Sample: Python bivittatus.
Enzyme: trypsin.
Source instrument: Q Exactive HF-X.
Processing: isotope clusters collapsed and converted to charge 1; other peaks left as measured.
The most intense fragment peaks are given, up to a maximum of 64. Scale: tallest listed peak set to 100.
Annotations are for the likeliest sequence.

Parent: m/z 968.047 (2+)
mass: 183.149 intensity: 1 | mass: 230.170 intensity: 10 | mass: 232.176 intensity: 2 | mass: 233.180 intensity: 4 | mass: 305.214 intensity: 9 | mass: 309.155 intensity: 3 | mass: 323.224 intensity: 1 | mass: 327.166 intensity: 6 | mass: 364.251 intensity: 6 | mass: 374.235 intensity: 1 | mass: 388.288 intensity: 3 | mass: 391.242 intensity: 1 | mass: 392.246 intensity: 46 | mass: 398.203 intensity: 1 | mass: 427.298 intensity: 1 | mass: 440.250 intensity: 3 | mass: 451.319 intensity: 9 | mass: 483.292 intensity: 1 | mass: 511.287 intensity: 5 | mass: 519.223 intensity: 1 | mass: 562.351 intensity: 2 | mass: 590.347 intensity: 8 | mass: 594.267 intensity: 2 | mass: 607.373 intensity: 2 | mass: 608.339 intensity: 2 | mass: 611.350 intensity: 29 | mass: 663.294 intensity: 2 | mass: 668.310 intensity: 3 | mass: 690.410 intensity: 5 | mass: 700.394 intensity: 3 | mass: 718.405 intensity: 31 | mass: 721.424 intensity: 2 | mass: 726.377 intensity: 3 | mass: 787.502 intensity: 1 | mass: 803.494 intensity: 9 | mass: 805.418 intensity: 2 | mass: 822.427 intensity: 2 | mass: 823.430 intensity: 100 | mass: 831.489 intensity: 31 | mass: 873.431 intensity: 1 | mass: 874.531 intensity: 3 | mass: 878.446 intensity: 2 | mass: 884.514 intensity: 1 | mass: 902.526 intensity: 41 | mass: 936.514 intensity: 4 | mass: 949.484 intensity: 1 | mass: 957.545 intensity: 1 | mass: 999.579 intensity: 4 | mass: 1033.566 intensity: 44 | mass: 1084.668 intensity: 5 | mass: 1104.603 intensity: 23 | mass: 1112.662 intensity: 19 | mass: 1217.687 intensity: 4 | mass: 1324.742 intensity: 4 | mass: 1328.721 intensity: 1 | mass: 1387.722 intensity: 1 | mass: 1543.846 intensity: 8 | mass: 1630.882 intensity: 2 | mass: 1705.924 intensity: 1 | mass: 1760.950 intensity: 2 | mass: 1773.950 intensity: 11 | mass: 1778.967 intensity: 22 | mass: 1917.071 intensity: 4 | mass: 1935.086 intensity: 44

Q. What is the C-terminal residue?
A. The residue is lysine (K).

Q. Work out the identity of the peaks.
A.
451.319 y1 +K(tmtpro)
611.350 y2 +C(cam)
726.377 y3 +D
823.430 y4 +P
936.514 y5 +I
1033.566 y6 +P
1104.603 y7 +A
1217.687 y8 +I
1543.846 y11 +PTQ
392.246 b1 +(tmtpro)-S
590.347 b3 +PT
718.405 b4 +Q
831.489 b5 +I
902.526 b6 +A
999.579 b7 +P
1112.662 b8 +I
1324.742 b10 +PD
805.418 y4-H2O
1328.721 y9-NH3
700.394 b4-H2O
884.514 b6-H2O
364.251 a1
562.351 a3
690.410 a4
803.494 a5
874.531 a6
1084.668 a8
1935.086 parent
309.155 int(PTQ-H2O)
327.166 int(PTQ)
440.250 int(PTQI)
511.287 int(PTQIA)
608.339 int(PTQIAP)
305.214 intact tag

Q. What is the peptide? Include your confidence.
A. (tmtpro)-SPTQIAPIPDC(cam)K(tmtpro)
Conf.: almost certain, 99%
Other contenders: nothing close